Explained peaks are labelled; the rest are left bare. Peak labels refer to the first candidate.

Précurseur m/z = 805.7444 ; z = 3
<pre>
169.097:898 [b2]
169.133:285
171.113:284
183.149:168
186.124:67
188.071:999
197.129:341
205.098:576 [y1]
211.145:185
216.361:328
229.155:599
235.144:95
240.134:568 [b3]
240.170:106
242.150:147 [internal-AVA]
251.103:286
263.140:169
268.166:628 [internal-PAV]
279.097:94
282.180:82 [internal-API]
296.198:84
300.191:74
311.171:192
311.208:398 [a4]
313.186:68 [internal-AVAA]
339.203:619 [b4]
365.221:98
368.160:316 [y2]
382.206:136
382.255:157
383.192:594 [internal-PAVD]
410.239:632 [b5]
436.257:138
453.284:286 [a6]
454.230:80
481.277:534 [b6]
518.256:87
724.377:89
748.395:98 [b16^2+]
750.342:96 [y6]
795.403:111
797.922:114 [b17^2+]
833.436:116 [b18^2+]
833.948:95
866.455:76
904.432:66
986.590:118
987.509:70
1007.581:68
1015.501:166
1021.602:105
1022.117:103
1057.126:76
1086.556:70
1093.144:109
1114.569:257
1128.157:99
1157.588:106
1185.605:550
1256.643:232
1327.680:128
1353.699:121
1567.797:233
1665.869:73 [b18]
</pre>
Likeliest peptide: APAVAAPIATGFHAGYVAPAVDYW
Confidence in the match: strong, 90%
Modifications: none; Calculated monoisotopic mass: 2414.2059 Da; Mass error: +2.3 ppm; Matched intensity: 46%; Bonds covered: 10 of 23; Neutral mass: 2414.211 Da; Stretches of unproven order: A1-P2, P7-Y16, P19-D22

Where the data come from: The sample was taken from Hermetia illucens. The sample: material: whole larvae; time: fifth-instar larvae, 24 h after challenge; treatment: untreated control; extract: 8 M urea lysate, ultrafiltration filtrate (peptides). A protease was not used on the sample before the peptides were measured. Data were collected with HCD fragmentation on Q Exactive HF-X.